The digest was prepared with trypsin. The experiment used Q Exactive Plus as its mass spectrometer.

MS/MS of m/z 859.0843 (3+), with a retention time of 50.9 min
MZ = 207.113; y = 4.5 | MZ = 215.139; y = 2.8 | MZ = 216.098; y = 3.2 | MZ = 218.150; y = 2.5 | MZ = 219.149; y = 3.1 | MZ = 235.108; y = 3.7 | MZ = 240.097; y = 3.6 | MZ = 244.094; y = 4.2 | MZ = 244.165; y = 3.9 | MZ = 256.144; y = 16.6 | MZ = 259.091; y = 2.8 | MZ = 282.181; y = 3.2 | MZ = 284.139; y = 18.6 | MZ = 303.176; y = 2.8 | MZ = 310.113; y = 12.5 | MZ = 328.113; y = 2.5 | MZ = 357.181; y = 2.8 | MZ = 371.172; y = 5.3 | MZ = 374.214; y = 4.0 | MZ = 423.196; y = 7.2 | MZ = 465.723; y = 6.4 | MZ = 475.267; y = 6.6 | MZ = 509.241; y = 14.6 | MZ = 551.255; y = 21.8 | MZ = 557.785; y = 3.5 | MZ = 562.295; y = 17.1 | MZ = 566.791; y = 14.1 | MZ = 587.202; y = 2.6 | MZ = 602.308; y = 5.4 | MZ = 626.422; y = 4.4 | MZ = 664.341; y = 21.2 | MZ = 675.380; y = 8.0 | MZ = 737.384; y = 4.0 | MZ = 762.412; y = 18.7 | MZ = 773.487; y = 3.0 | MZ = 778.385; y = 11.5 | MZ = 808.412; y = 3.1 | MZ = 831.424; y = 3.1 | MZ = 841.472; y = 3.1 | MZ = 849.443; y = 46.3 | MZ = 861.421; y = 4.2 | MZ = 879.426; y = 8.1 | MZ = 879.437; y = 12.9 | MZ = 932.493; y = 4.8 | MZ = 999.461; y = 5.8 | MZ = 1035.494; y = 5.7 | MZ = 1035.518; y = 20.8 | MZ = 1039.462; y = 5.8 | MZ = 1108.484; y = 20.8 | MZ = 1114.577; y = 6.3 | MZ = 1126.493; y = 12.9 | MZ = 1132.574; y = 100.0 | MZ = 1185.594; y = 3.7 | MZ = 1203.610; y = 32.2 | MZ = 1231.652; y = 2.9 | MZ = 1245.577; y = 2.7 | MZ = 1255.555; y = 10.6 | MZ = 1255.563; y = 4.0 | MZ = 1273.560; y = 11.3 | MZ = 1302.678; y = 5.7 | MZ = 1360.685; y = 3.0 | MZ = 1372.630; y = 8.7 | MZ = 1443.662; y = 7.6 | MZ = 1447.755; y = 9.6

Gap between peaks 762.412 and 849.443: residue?
The interval measures 87.031 and matches serine (S), residue mass 87.032.

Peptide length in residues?
It has 23 residues.

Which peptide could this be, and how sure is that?
* DGHLQINTC(+57.02)SFVAPWSSLSTAQR: very strong, 99%

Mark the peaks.
y2 at 303.176, y3 at 374.214, y4 at 475.267, y5 at 562.295, y6 at 675.380, y7 at 762.412, y8 at 849.443, y9 at 1035.518, y10 at 1132.574, y10²⁺ at 566.791, y11 at 1203.610, y11²⁺ at 602.308, y12 at 1302.678, b3 at 310.113, b4 at 423.196, b5 at 551.255, b6 at 664.341, b7 at 778.385, b8 at 879.437, b9 at 1039.462, b10 at 1126.493, b11 at 1273.560, b12 at 1372.630, b13 at 1443.662, y8-H2O at 831.424, y10-H2O at 1114.577, y10-H2O²⁺ at 557.785, y11-H2O at 1185.594, b8-H2O at 861.421, b10-H2O at 1108.484, b11-H2O at 1255.555, int SF-CO at 207.113, int NT at 216.098, int SF at 235.108, int PW-CO at 256.144, int PW at 284.139, int PWS at 371.172

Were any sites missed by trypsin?
There are none.